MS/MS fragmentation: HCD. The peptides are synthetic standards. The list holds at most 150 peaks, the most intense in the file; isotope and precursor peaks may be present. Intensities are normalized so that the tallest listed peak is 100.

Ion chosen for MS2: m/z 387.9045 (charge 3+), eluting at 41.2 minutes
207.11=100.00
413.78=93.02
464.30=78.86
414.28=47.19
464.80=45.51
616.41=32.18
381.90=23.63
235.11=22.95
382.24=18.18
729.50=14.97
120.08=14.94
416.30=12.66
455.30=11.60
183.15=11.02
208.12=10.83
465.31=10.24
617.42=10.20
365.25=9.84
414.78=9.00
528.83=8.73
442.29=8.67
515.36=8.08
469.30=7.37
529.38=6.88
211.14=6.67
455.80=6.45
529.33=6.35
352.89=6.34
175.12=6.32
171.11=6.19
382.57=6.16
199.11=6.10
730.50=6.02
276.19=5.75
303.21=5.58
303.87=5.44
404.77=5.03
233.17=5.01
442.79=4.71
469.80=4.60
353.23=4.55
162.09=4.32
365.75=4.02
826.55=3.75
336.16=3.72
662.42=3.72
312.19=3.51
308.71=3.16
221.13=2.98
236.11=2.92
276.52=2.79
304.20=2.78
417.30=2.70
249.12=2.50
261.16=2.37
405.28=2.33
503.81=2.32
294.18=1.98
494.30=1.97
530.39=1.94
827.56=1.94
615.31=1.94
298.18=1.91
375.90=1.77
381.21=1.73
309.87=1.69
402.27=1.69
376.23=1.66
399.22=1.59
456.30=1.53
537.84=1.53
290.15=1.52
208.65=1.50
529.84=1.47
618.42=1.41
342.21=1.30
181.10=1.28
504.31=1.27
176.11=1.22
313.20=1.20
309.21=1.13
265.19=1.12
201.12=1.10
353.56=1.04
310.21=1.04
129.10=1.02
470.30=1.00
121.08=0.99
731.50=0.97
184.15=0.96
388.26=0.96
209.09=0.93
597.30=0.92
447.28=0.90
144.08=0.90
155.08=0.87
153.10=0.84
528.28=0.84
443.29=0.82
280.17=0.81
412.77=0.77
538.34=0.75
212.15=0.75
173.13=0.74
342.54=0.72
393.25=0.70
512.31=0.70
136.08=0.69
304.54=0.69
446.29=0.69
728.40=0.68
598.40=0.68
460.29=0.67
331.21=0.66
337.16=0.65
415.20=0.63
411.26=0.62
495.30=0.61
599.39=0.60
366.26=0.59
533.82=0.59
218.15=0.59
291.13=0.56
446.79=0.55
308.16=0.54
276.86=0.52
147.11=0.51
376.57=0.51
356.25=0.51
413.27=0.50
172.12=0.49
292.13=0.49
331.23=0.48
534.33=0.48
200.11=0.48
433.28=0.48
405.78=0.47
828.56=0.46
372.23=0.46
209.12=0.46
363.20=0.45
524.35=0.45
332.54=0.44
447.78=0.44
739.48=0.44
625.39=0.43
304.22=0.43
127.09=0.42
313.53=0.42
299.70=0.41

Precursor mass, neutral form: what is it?
The expression (m/z − 1.00728) × 3 evaluates to 1160.692 Da.

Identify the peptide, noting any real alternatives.
SFTPLSILKR (0.99)

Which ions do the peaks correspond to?
120.08 Imm-F, 121.08 Imm-F isotope, 171.11 int TP-28, 172.12 int TP-28 isotope, 173.13 int LS-28, 175.12 y1, 181.10 int TP-18, 183.15 int PL-28, 184.15 int PL-28 isotope, 199.11 int TP, 200.11 int TP isotope, 201.12 int LS, 207.11 a2, 208.12 a2 isotope, 208.65 y3^2+, 209.12 a2 2nd isotope, 211.14 int PL, 212.15 int PL isotope, 221.13 int FT-28, 235.11 b2, 236.11 b2 isotope, 249.12 int FT, 265.19 y4^2+, 276.19 y7^3+, 276.52 y7^3+ isotope, 276.86 y7^3+ 2nd isotope, 280.17 int PLS-18, 294.18 int TPL-18, 298.18 int PLS, 299.70 y5-18^2+, 303.21 y2, 304.22 y2 isotope, 308.16 a3, 308.71 y5^2+, 309.21 y5^2+ isotope, 309.87 y8^3+, 310.21 y8^3+ isotope, 312.19 int TPL, 313.20 int TPL isotope, 336.16 b3, 337.16 b3 isotope, 356.25 y6-18^2+, 365.25 y6^2+, 365.75 y6^2+ isotope, 366.26 y6^2+ 2nd isotope, 381.90 parent-18^3+, 382.24 parent-18^3+ isotope, 382.57 parent-18^3+ 2nd isotope, 399.22 int TPLS, 404.77 y7-18^2+, 405.28 y7-18^2+ isotope, 405.78 y7-18^2+ 2nd isotope, 411.26 int PLSI, 413.78 y7^2+, 414.28 y7^2+ isotope, 414.78 y7^2+ 2nd isotope, 415.20 b4-18, 416.30 y3, 417.30 y3 isotope, 455.30 y8-18^2+, 455.80 y8-18^2+ isotope, 456.30 y8-18^2+ 2nd isotope, 464.30 y8^2+, 464.80 y8^2+ isotope, 465.31 y8^2+ 2nd isotope, 494.30 b9^2+, 524.35 int PLSIL, 528.28 b5-18, 528.83 y9-18^2+, 529.33 y9-18^2+ isotope, 529.38 y4, 529.84 y9-18^2+ 2nd isotope, 530.39 y4 isotope, 537.84 y9^2+, 538.34 y9^2+ isotope, 598.40 y5-18, 599.39 y5-17, 615.31 b6-18, 616.41 y5, 617.42 y5 isotope, 618.42 y5 2nd isotope, 728.40 b7-18, 729.50 y6, 730.50 y6 isotope, 731.50 y6 2nd isotope, 826.55 y7, 827.56 y7 isotope, 828.56 y7 2nd isotope